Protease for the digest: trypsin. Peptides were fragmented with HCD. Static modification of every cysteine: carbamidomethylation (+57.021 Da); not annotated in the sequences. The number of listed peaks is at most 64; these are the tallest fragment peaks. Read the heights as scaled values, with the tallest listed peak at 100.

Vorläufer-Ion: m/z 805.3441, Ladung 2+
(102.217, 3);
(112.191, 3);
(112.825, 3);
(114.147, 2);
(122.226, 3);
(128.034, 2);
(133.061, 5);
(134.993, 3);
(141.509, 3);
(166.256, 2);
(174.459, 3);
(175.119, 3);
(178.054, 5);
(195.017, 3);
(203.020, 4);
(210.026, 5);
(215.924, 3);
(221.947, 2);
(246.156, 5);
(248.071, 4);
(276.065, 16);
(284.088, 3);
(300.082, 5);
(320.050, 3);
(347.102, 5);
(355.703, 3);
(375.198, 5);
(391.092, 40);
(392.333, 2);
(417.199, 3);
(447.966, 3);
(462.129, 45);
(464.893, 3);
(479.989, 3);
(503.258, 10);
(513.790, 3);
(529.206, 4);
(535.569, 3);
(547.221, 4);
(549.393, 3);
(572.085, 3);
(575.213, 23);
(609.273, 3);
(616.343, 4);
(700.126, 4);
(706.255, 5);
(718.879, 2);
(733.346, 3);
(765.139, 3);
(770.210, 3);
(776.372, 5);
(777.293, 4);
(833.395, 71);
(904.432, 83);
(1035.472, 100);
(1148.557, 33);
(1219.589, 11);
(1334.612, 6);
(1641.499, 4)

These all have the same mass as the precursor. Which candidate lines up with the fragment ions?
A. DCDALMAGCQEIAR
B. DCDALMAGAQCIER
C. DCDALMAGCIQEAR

C, sequence DCDALMAGCIQEAR. How many b and y ions match? 17 for A, 15 for B and 19 for C.

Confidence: very high
Fragment annotation:
- y1, 175.119
- y2, 246.156
- a2, 248.071
- b2, 276.065
- CDA internal, 347.102
- y3, 375.198
- b3, 391.092
- y7(2+), 417.199
- b4, 462.129
- y4, 503.258
- a5, 547.221
- b5, 575.213
- y5, 616.343
- b6, 706.255
- y6, 776.372
- b7, 777.293
- y7, 833.395
- y8, 904.432
- y9, 1035.472
- y10, 1148.557
- y11, 1219.589
- y12, 1334.612